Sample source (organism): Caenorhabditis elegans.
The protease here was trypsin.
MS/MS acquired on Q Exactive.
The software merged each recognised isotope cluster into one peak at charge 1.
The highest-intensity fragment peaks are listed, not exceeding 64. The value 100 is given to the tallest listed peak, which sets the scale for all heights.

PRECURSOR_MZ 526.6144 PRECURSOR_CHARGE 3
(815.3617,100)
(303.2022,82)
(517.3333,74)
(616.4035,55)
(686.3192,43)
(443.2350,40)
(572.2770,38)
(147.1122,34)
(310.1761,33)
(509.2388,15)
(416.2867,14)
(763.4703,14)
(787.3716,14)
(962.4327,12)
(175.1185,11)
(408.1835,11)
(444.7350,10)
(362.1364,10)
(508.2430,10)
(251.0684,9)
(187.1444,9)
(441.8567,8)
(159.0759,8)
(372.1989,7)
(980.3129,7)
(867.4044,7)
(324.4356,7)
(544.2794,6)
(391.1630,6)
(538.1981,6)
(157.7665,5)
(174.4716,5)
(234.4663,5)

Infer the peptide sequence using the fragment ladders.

A neutral mass of 1576.821 Da follows from the precursor at m/z 526.6144 with charge 3+.

From a start of water plus a proton (19.018), the y ions read from the C-terminal end:
y1 147.1122: +128.0944 = K
y? 303.2022: +156.0900 = possibly R, or G + V (order not shown)
y? 416.2867: +113.0845 = L/I
y? 517.3333: +101.0466 = T
y? 616.4035: +99.0702 = V
y? 763.4703: +147.0668 = F
From the last y ion to the intact peptide (MH+): 814.36 = unidentified residues

b series read N-terminus first; origin at a proton (1.007):
b? 372.1989: +371.1916 = unidentified residues
b? 443.2350: +71.0361 = A
b? 572.2770: +129.0420 = E
b? 686.3192: +114.0422 = N
b? 815.3617: +129.0425 = E
b? 962.4327: +147.0710 = F

Combined: (371.1916 Da)AENEFVTL(156.0900 Da)K. These steps give only the mass of each gap. Read L as L or I.

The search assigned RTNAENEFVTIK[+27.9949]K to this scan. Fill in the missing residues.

Gap 371.1916 -> RTN (371.192)
Gap 156.0900 -> K[+27.9949] (156.090)
Total: 1576.821 Da calculated, 1576.821 Da from the precursor.

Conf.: probable, 90%
Fragment matches: 815.3617 b7; 303.2022 y2; 517.3333 y4; 616.4035 y5; 686.3192 b6; 443.2350 b4; 572.2770 b5; 147.1122 y1; 416.2867 y3; 763.4703 y6; 787.3716 a7; 962.4327 b8; 408.1835 b7(2+); 372.1989 b3; 544.2794 a5; 391.1630 NEF internal